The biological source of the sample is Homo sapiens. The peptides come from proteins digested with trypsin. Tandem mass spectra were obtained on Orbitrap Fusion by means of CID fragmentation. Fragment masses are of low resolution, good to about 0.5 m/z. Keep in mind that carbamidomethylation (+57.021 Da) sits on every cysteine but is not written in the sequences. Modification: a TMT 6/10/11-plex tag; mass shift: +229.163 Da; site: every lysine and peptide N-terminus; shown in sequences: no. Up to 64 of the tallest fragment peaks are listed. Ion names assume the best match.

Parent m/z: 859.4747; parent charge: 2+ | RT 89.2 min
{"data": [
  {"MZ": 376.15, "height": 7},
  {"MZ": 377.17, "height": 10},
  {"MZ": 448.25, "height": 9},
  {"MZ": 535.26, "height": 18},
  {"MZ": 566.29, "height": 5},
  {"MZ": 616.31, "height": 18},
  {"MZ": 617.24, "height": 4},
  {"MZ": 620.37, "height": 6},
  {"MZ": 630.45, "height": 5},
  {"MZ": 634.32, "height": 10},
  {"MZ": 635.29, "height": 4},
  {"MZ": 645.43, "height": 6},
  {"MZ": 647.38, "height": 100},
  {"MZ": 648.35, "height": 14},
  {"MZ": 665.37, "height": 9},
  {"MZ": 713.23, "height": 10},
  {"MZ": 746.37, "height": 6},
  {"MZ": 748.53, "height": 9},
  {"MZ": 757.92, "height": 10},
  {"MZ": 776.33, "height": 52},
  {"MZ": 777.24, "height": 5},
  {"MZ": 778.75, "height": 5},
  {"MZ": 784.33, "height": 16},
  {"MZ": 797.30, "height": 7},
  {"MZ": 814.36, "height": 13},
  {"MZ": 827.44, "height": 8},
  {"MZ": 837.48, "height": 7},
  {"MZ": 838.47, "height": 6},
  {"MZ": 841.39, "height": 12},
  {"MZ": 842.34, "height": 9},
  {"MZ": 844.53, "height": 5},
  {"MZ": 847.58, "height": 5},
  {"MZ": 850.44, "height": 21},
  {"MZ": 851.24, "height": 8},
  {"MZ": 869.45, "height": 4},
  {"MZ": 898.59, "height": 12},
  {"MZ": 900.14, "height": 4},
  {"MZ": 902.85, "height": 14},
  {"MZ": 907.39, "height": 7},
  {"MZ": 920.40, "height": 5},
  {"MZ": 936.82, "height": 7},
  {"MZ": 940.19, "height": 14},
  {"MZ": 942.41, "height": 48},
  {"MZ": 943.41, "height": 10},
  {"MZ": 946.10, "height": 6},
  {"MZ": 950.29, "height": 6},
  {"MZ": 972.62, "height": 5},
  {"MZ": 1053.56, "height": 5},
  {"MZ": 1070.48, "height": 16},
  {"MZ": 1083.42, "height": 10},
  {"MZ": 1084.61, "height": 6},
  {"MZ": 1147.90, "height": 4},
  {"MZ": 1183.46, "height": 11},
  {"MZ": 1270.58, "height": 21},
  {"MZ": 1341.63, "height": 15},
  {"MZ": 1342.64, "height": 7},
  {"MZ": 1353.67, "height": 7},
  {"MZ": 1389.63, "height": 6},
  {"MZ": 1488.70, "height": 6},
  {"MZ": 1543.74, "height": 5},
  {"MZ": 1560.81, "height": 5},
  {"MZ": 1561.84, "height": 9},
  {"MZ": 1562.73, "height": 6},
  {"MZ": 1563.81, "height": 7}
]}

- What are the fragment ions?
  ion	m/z
b5+	776.33
y8+	942.41
precursor-H2O++	850.44
y11+	1270.58
b3+	535.26
y9+	1070.48
y12+	1341.63
b4+	648.35
y10+	1183.46
y8+ isotope	943.41
b1+	377.17
a5+	748.53
b2+	448.25
y7-H2O+	827.44
y12+ isotope	1342.64
a4+	620.37
y6+	746.37
b5+ isotope	777.24
b4-H2O+	630.45
b12+	1543.74
b7+	972.62

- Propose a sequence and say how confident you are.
  FASLQPVSNQIER
Confidence: 99%

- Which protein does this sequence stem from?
  Ubiquitin carboxyl-terminal hydrolase CYLD (CYLD, Q9NQC7), residues 545 to 557.

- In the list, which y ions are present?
  y6, y8, y9, y10, y11 and y12.